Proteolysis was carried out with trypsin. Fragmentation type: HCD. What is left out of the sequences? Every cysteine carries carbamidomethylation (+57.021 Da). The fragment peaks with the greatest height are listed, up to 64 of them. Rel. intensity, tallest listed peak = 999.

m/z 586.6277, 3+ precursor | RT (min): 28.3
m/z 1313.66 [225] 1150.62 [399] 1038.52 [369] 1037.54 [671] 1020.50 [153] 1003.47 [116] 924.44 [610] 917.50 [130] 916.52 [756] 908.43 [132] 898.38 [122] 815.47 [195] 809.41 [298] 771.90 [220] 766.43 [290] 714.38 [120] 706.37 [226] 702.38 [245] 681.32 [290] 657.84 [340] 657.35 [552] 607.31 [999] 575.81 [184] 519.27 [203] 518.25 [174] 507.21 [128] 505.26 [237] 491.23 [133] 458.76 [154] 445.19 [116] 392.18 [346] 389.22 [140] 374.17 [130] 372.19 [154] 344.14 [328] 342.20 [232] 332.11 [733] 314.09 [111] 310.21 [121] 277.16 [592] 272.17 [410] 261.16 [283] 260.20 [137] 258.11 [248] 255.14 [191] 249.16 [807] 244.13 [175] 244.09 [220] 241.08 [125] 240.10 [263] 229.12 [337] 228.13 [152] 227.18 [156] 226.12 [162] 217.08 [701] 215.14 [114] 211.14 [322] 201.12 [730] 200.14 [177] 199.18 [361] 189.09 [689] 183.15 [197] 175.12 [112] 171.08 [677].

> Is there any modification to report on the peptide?
No, nothing to report.

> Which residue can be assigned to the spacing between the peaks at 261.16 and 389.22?
Peak-to-peak difference 128.06; matches glutamine (Q), residue mass 128.06.

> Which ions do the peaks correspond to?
{"261.16": "y2", "389.22": "y3", "518.25": "y4", "681.32": "y5", "809.41": "y6", "924.44": "y7", "1037.54": "y8", "519.27": "y8 2+", "1150.62": "y9", "575.81": "y9 2+", "1313.66": "y10", "657.35": "y10 2+", "217.08": "b2", "332.11": "b3", "445.19": "b4", "244.13": "y2-NH3", "372.19": "y3-NH3", "1020.50": "y8-NH3", "314.09": "b3-H2O", "189.09": "a2", "342.20": "internal LLD", "344.14": "internal DDI", "507.21": "internal DDIY"}

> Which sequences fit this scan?
TDDIYLLDKYEQNK
Match confidence: very strong

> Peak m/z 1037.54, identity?
m/z 1037.54 is assigned as y8, that is, the last 8 residues (LDKYEQNK), charge 1+.

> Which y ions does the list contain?
y2, y3, y4, y5, y6, y7, y8, y9 and y10.

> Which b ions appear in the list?
b2, b3 and b4.

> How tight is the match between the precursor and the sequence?
Against the calculated m/z of 586.6246, the error is +5.3 ppm.